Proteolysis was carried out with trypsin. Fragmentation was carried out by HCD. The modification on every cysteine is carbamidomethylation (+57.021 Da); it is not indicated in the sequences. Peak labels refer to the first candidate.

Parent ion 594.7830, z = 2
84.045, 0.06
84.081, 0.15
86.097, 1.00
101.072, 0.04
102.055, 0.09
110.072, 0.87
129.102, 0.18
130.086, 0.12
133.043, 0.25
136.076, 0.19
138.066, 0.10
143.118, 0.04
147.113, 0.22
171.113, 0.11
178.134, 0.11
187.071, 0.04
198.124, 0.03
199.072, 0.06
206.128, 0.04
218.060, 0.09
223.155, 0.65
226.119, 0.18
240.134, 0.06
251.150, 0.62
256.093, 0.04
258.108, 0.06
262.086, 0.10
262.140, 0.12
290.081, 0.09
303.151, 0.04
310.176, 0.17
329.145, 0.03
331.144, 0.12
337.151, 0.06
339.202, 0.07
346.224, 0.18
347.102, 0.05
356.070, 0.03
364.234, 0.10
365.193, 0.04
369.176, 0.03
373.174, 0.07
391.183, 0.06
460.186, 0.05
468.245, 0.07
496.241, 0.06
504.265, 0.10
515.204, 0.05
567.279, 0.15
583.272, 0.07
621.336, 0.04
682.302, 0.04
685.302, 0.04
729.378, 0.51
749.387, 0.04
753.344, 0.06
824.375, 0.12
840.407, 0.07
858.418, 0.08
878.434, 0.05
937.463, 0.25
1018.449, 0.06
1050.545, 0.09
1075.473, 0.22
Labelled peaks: y1 +K (147.113), y2 +D (262.140), y3 +E (391.183), y4 +I (504.265), y6 +PQ (729.378), y6^2 (365.193), y7 +E (858.418), y8 +C (1018.449), y9 +G (1075.473), b2 +IG (171.113), b3 +C (331.144), b4 +E (460.186), b6 +PQ (685.302), y1-H2O (129.102), y1-NH3 (130.086), y3-H2O (373.174), y7-H2O (840.407), a2 (143.118), a3 (303.151), internal PQI (339.202), internal GCE (347.102), internal EPQI (468.245), internal PQIED (583.272), Imm-E-H2O (84.045), Imm-K-NH3 (84.081), Imm-L/I (86.097), Imm-Q (101.072), Imm-E (102.055), Imm-C(cam) (133.043)
Peptide call: IGCEPQIEDK
Probability correct: 99%
Alternative assignments: none close
PTMs: only the fixed ones
Elemental formula: C49H81N13O19S
Theoretical neutral mass: 1187.5492 Da
Observed mass: 1187.551 Da
Residues the ladder does not order: P5-Q6
Apparently also in the isolation window: HLIAADAGEYK [z=2] - b2 (251.150), y2 (310.176), b3 (364.234), y4 (496.241), y5 (567.279), b6 (621.336), y6 (682.302), y7 (753.344), y8 (824.375), b9 (878.434), y9 (937.463), y10 (1050.545)